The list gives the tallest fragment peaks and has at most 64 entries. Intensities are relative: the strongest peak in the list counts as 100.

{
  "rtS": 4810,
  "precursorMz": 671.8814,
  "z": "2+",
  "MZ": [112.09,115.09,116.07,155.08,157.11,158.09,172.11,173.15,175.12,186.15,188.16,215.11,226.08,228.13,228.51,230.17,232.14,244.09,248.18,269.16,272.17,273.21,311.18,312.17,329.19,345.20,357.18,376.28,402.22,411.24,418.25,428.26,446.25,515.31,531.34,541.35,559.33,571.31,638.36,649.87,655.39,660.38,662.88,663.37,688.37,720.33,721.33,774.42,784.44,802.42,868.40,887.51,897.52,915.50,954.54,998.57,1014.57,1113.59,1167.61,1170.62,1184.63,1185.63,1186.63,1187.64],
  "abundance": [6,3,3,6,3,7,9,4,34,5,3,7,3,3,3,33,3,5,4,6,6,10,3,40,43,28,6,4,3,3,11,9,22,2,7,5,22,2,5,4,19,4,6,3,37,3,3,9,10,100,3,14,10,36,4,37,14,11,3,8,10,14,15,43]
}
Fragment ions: y(1)+ +R at 175.12 | y(2)+ +G at 232.14 | y(3)+ +P at 329.19 | y(4)+ +V at 428.26 | y(5)+ +I at 541.35 | y(6)+ +N at 655.39 | y(7)+ +E at 784.44 | y(8)+ +I at 897.52 | y(9)+ +T at 998.57 | b(1)+ +(tmt)-D at 345.20 | b(2)+ +T at 446.25 | b(3)+ +I at 559.33 | b(4)+ +E at 688.37 | b(5)+ +N at 802.42 | b(6)+ +I at 915.50 | b(7)+ +V at 1014.57 | y(1)-H2O+ at 157.11 | y(1)-NH3+ at 158.09 | y(2)-NH3+ at 215.11 | y(3)-H2O+ at 311.18 | y(3)-NH3+ at 312.17 | y(4)-NH3+ at 411.24 | y(6)-NH3+ at 638.36 | a(2)+ at 418.25 | a(3)+ at 531.34 | a(4)+ at 660.38 | a(5)+ at 774.42 | a(6)+ at 887.51 | prec-H2O++ at 662.88 | prec-NH3++ at 663.37 | int PG at 155.08 | int EN-H2O at 226.08 | int NI at 228.13 | int EN at 244.09 | int IEN at 357.18 | Imm-R-NH3 at 112.09 | tag ion at 230.17
Candidates: {"(tmt)-DTIENIVPGR": "99%"}
Elemental formula: C55[13C]4H100N15[15N]O19 | Error: +2.0 ppm | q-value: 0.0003 | Protein match: rRNA biogenesis protein RRP5 (RRP5, Q05022) | Protein positions: 687-696 | Order not fixed by the main ion series: none

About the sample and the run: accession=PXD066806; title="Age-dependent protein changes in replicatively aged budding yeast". The specimen is from Saccharomyces cerevisiae. Sample details: strain: BY4743 (diploid); material: isolated nuclei. Protein digestion was performed with trypsin. Measurements were performed with Q Exactive as the instrument.